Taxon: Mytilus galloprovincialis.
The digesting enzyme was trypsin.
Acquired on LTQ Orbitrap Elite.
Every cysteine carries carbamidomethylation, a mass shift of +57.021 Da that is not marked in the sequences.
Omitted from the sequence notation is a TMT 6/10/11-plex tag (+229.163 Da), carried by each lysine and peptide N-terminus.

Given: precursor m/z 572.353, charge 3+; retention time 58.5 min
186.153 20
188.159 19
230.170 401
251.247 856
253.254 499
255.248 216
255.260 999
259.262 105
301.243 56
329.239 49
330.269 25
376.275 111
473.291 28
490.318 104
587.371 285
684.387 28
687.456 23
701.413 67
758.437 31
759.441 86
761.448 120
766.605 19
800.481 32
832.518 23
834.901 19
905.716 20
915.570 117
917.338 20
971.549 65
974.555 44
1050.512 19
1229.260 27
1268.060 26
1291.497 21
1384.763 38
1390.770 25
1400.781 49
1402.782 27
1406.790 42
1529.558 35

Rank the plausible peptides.
VKNDVNPNK
Match confidence: near certain, 99%
Also possible: none

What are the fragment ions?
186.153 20 ?
188.159 19 ?
230.170 401 tag ion
251.247 856 ?
253.254 499 ?
255.248 216 ?
255.260 999 ?
259.262 105 ?
301.243 56 a1
329.239 49 b1
330.269 25 ?
376.275 111 y1
473.291 28 y2-NH3
490.318 104 y2
587.371 285 y3
684.387 28 y4-NH3
687.456 23 ?
701.413 67 y4
758.437 31 ?
759.441 86 ?
761.448 120 ?
766.605 19 ?
800.481 32 y5
832.518 23 ?
834.901 19 ?
905.716 20 ?
915.570 117 b4
917.338 20 ?
971.549 65 ?
974.555 44 ?
1050.512 19 ?
1229.260 27 ?
1268.060 26 ?
1291.497 21 ?
1384.763 38 ?
1390.770 25 ?
1400.781 49 ?
1402.782 27 ?
1406.790 42 ?
1529.558 35 ?

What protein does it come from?
Calponin-homology (CH) domain-containing protein (MGAL_10B092334B, A0A8B6CEG0), residues 1573 to 1581.

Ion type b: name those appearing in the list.
b1 and b4.

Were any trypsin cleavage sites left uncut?
1 left uncut: after K2.

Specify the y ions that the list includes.
y1, y2, y3, y4 and y5.